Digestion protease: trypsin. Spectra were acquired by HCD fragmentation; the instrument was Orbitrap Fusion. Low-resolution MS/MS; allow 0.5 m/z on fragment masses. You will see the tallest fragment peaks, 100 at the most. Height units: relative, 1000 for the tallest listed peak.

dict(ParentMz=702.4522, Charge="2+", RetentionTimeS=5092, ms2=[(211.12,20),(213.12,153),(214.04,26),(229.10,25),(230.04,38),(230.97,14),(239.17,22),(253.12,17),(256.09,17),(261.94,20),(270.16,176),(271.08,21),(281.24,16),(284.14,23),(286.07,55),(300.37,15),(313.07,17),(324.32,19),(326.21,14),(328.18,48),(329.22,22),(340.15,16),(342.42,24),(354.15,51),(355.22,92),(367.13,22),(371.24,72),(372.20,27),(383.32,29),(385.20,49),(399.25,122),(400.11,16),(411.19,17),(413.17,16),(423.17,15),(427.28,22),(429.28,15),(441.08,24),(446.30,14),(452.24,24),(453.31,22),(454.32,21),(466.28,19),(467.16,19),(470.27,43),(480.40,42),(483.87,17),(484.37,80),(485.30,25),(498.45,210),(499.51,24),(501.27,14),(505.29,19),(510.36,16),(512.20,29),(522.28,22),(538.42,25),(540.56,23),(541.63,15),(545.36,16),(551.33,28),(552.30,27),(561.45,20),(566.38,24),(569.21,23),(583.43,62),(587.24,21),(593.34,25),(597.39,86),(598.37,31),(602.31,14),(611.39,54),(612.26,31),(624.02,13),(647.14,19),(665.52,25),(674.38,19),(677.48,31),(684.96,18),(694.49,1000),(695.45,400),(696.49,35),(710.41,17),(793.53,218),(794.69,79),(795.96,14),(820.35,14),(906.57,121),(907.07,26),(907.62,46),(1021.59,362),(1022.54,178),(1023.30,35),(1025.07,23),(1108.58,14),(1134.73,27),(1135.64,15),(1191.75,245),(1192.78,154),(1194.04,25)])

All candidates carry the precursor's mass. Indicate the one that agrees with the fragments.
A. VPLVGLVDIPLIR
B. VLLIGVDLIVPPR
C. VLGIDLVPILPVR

VLGIDLVPILPVR, labeled C. Compare the matched b and y ions: 7 for A, 6 for B and 16 for C.

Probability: 99%
What each peak is: b2 213.12, b3 270.16, y3-NH3 354.15, a4 355.22, y3 371.24, b4 383.32, a5 470.27, b5-H2O 480.40, y4 484.37, y4 M+1 485.30, b5 498.45, b5 M+1 499.51, a6 583.43, b6-H2O 593.34, y5 597.39, y5 M+1 598.37, b6 611.39, y6-NH3 677.48, y6 694.49, y6 M+1 695.45, y7 793.53, y7 M+1 794.69, y8 906.57, y9 1021.59, y9 M+1 1022.54, y10 1134.73, y10 M+1 1135.64, y11 1191.75, y11 M+1 1192.78